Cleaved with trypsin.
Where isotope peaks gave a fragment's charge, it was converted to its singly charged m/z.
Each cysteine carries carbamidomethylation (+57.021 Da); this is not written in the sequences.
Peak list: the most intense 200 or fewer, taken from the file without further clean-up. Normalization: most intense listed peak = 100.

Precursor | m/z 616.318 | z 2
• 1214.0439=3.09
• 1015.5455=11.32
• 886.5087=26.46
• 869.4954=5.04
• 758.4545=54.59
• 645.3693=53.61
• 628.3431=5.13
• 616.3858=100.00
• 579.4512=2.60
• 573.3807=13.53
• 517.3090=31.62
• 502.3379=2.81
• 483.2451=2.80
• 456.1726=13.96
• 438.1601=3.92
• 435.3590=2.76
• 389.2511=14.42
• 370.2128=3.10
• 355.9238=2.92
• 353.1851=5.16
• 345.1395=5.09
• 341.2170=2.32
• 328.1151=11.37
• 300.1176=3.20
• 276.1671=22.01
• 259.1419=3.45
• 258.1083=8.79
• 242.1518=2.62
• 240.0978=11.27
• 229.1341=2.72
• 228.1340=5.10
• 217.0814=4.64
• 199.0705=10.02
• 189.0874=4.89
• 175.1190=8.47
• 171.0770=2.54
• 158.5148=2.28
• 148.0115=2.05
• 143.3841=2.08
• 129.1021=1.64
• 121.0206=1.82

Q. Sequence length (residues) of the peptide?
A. 10 residues.

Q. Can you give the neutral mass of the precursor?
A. By the relation M = (m/z − 1.00728) × 2, M is 1230.621 Da.

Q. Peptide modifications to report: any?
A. No modification to report.

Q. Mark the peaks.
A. y1 +R 175.1190, y2 +T 276.1671, y3 +L 389.2511, y4 +Q 517.3090, y5 +Q 645.3693, y6 +L 758.4545, y7 +Q 886.5087, y8 +E 1015.5455, b2 +ES 217.0814, y2-NH3 259.1419, y5-NH3 628.3431, y7-NH3 869.4954, b2-H2O 199.0705, b3-H2O 328.1151, b4-H2O 456.1726, a2 189.0874, int(EQ-H2O) 240.0978, int(QL) 242.1518, int(EQ) 258.1083, int(SEQ) 345.1395

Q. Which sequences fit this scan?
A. {"ESEQLQQLTR": "almost certain, 99%"}

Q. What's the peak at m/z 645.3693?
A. m/z 645.3693 is due to y5, that is, the last 5 residues (QQLTR), charge 1+.